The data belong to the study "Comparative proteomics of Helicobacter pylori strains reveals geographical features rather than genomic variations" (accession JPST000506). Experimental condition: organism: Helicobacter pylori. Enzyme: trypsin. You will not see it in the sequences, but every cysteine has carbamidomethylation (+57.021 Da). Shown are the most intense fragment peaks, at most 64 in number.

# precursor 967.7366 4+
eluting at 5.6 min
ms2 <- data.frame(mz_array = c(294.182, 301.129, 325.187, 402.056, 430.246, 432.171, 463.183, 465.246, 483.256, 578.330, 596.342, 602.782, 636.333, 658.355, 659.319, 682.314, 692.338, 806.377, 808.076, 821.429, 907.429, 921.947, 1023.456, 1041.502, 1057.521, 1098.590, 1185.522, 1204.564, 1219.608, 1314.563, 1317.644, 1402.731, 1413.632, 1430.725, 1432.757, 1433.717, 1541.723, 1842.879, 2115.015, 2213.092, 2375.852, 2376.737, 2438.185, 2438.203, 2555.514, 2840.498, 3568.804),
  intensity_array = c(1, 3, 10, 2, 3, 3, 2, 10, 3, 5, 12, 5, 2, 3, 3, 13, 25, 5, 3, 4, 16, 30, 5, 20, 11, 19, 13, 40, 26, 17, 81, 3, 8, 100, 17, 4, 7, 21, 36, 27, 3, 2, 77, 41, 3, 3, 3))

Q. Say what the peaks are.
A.
692.338  y6
806.377  y7
907.429  y8
1185.522  y10
1314.563  y11
1413.632  y12
1541.723  y13
1842.879  y16
921.947  y16^2+
1057.521  y19^2+
2213.092  y20
2438.203  y22
1219.608  y22^2+
301.129  b2
432.171  b3
682.314  b5
1041.502  b8
1204.564  b9
602.782  b9^2+
1317.644  b10
659.319  b10^2+
1430.725  b11
1402.731  a11
325.187  internal PQV
430.246  internal PGFK
483.256  internal PQVGT
596.342  internal PQVGTL
658.355  internal PGFKVE

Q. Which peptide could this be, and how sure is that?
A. NWMIHPYVYLIPQVGTLPGFKVEYDTNPEFSGR
Reliability: 99%
Runners-up: nothing close

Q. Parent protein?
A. Outer membrane beta-barrel protein HofC (hofC, A0A0T6M6C4, Helicobacter pylori), residues 264 to 296.